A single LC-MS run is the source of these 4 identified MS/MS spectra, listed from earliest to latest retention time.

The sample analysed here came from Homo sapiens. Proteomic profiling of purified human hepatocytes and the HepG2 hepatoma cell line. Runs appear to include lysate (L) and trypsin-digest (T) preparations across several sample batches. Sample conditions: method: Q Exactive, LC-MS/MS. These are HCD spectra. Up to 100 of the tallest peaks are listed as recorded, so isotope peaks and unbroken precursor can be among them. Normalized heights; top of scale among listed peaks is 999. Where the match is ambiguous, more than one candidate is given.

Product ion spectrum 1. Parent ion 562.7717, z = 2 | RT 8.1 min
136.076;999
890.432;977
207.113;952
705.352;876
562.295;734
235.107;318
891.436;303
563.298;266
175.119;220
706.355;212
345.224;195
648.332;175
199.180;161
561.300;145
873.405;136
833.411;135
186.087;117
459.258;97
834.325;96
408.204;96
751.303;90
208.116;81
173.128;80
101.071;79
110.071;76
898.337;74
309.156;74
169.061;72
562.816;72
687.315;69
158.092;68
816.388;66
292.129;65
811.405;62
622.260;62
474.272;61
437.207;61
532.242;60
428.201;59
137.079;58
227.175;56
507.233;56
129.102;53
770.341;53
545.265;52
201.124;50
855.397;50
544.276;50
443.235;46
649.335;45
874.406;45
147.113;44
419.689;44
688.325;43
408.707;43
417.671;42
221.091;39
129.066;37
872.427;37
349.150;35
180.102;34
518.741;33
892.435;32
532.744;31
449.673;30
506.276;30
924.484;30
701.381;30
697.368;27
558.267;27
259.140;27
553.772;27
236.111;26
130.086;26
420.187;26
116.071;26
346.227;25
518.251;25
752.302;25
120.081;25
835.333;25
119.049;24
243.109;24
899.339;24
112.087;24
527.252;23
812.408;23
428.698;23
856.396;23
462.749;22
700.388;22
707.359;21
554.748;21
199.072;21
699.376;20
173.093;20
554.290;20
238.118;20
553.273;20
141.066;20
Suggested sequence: AYGQGSSEGLR [99%]
Peaks accounted for: [(136.076, "imm. Y"), (890.432, "y9+"), (207.113, "a2+"), (705.352, "y7+"), (235.107, "b2+"), (891.436, "y9+ isotope"), (175.119, "y1+"), (706.355, "y7+ isotope"), (345.224, "y3+"), (648.332, "y6+"), (873.405, "y9-NH3+"), (833.411, "y8+"), (186.087, "internal GQ"), (408.204, "y8-H2O++"), (208.116, "a2+ isotope"), (101.071, "imm. Q"), (158.092, "y1-NH3+"), (816.388, "y8-NH3+"), (292.129, "b3+"), (474.272, "y4+"), (437.207, "y9-NH3++"), (137.079, "imm. Y isotope"), (544.276, "y5-NH3+"), (649.335, "y6+ isotope"), (874.406, "y9-NH3+ isotope"), (408.707, "y8-H2O++ isotope"), (221.091, "internal YG"), (872.427, "y9-H2O+"), (349.150, "internal YGQ"), (518.741, "y10-NH3++"), (892.435, "y9+ 2nd isotope"), (236.111, "b2+ isotope"), (346.227, "y3+ isotope"), (518.251, "y10-H2O++"), (243.109, "internal GQG"), (112.087, "imm. R-NH3"), (527.252, "y10++"), (707.359, "y7+ 2nd isotope")]

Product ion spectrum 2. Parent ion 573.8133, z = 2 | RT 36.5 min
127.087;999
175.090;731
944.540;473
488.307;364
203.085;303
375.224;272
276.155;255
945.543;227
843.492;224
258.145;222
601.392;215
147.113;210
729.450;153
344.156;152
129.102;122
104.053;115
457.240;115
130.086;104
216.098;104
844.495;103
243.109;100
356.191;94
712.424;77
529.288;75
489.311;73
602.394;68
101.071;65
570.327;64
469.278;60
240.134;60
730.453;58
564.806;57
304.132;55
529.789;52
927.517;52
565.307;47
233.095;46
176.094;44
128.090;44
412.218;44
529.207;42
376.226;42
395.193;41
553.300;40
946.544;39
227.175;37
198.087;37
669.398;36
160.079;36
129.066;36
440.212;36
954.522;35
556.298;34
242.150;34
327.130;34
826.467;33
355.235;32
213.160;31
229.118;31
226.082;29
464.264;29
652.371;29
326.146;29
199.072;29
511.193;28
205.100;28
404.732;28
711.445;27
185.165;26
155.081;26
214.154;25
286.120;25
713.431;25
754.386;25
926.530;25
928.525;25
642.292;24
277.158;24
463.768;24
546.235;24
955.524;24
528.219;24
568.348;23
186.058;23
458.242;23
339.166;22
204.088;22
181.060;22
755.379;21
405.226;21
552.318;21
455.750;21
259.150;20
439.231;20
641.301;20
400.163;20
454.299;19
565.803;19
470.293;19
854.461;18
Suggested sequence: AMTNQILVEK [99%]
Peaks accounted for: [(175.090, "a2+"), (944.540, "y8+"), (488.307, "y4+"), (203.085, "b2+"), (375.224, "y3+"), (276.155, "y2+"), (945.543, "y8+ isotope"), (843.492, "y7+"), (258.145, "y2-H2O+"), (601.392, "y5+"), (147.113, "y1+"), (729.450, "y6+"), (344.156, "internal TNQ"), (129.102, "y1-H2O+"), (104.053, "imm. M"), (457.240, "internal TNQI"), (130.086, "y1-NH3+"), (216.098, "internal TN"), (844.495, "y7+ isotope"), (243.109, "internal NQ"), (356.191, "internal NQI"), (712.424, "y6-NH3+"), (529.288, "y9-H2O++"), (489.311, "y4+ isotope"), (602.394, "y5+ isotope"), (101.071, "imm. Q"), (469.278, "internal NQIL"), (730.453, "y6+ isotope"), (564.806, "prec-H2O++"), (304.132, "b3+"), (529.789, "y9-H2O++ isotope"), (927.517, "y8-NH3+"), (565.307, "prec-H2O++ isotope"), (233.095, "internal MT"), (176.094, "a2+ isotope"), (529.207, "b5-NH3+"), (376.226, "y3+ isotope"), (946.544, "y8+ 2nd isotope"), (227.175, "internal IL"), (198.087, "internal TN-H2O"), (242.150, "internal QI"), (826.467, "y7-NH3+"), (355.235, "internal QIL"), (213.160, "internal LV"), (229.118, "internal VE"), (464.264, "y8-NH3++"), (326.146, "internal TNQ-H2O"), (205.100, "internal MT-CO"), (711.445, "y6-H2O+"), (185.165, "internal LV-CO"), (214.154, "internal QI-CO"), (286.120, "b3-H2O+"), (713.431, "y6-NH3+ isotope"), (754.386, "b7-H2O+"), (926.530, "y8-H2O+"), (928.525, "y8-NH3+ isotope"), (642.292, "b6-NH3+"), (277.158, "y2+ isotope"), (463.768, "y8-H2O++"), (546.235, "b5+"), (528.219, "b5-H2O+"), (458.242, "internal TNQI isotope"), (204.088, "b2+ isotope"), (755.379, "b7-NH3+"), (259.150, "y2-H2O+ isotope"), (641.301, "b6-H2O+"), (400.163, "b4-H2O+"), (454.299, "internal QILV"), (470.293, "y4-H2O+")]

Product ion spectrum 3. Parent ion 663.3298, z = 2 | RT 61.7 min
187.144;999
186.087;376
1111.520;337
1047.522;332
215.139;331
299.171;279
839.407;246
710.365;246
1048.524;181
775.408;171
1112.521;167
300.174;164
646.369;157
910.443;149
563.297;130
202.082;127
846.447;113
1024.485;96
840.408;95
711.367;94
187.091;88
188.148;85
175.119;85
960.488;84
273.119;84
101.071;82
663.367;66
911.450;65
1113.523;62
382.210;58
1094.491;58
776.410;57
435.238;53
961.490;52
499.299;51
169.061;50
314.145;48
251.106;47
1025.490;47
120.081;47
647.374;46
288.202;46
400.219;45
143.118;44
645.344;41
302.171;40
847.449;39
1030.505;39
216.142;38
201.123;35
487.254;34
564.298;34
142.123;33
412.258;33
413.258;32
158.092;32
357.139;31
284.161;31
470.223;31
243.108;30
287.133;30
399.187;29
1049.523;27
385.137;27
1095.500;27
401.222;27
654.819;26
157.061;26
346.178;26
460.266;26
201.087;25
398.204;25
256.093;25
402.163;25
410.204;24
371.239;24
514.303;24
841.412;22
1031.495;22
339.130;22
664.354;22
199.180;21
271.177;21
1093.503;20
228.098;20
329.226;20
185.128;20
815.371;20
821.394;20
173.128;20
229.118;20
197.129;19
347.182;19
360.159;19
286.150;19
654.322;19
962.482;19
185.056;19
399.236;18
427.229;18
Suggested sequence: TLSNAEFQM(ox)LR [99%]
Peaks accounted for: [(187.144, "a2+"), (186.087, "internal NA"), (1111.520, "y9+"), (1047.522, "y9-CH4SO+"), (215.139, "b2+"), (839.407, "y6+"), (710.365, "y5+"), (1048.524, "y9-CH4SO+ isotope"), (775.408, "y6-CH4SO+"), (1112.521, "y9+ isotope"), (646.369, "y5-CH4SO+"), (910.443, "y7+"), (563.297, "y4+"), (202.082, "internal SN"), (846.447, "y7-CH4SO+"), (1024.485, "y8+"), (840.408, "y6+ isotope"), (711.367, "y5+ isotope"), (187.091, "internal NA isotope"), (188.148, "a2+ isotope"), (175.119, "y1+"), (960.488, "y8-CH4SO+"), (273.119, "internal SNA"), (101.071, "imm. Q"), (911.450, "y7+ isotope"), (1113.523, "y9+ 2nd isotope"), (1094.491, "y9-NH3+"), (776.410, "y6-CH4SO+ isotope"), (435.238, "y3+"), (961.490, "y8-CH4SO+ isotope"), (499.299, "y4-CH4SO+"), (1025.490, "y8+ isotope"), (120.081, "imm. F"), (647.374, "y5-CH4SO+ isotope"), (288.202, "y2+"), (302.171, "b3+"), (847.449, "y7-CH4SO+ isotope"), (216.142, "b2+ isotope"), (201.123, "internal LS"), (487.254, "b5+"), (564.298, "y4+ isotope"), (158.092, "y1-NH3+"), (284.161, "b3-H2O+"), (470.223, "b5-NH3+"), (399.187, "b4-NH3+"), (1049.523, "y9-CH4SO+ 2nd isotope"), (1095.500, "y9-NH3+ isotope"), (654.819, "prec-NH3++"), (201.087, "internal AE"), (398.204, "b4-H2O+"), (402.163, "internal SNAE"), (371.239, "y3-CH4SO+"), (841.412, "y6+ 2nd isotope"), (271.177, "y2-NH3+"), (1093.503, "y9-H2O+"), (821.394, "y6-H2O+"), (173.128, "internal LS-CO"), (197.129, "b2-H2O+"), (654.322, "prec-H2O++")]

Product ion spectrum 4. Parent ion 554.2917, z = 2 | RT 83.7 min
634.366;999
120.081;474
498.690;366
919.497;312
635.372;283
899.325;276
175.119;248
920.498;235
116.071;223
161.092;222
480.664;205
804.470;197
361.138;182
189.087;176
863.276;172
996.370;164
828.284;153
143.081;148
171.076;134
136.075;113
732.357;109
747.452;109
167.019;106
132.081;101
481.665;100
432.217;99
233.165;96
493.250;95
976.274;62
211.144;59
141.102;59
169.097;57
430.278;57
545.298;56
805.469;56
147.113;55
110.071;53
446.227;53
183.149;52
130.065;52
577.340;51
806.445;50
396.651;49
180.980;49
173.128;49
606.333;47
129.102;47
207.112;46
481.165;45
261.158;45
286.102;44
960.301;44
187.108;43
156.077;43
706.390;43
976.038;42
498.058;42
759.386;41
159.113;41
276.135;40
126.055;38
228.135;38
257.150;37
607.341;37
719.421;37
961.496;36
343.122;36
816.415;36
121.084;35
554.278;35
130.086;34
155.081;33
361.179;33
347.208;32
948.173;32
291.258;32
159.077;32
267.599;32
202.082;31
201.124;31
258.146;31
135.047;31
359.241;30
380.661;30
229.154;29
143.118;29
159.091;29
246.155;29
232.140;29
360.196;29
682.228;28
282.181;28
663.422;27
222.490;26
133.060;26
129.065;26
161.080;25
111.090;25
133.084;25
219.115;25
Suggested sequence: STDGIGFAIAR [99%]
Peaks accounted for: [(634.366, "y6+"), (120.081, "imm. F"), (919.497, "y9+"), (635.372, "y6+ isotope"), (175.119, "y1+"), (920.498, "y9+ isotope"), (161.092, "a2+"), (804.470, "y8+"), (361.138, "b4+"), (189.087, "b2+"), (171.076, "b2-H2O+"), (747.452, "y7+"), (430.278, "y4+"), (545.298, "prec-H2O++"), (805.469, "y8+ isotope"), (577.340, "y5+"), (286.102, "b3-H2O+"), (276.135, "internal GFA"), (228.135, "internal GIG"), (343.122, "b4-H2O+"), (121.084, "imm. F isotope"), (359.241, "y3+"), (246.155, "y2+"), (219.115, "internal FA")]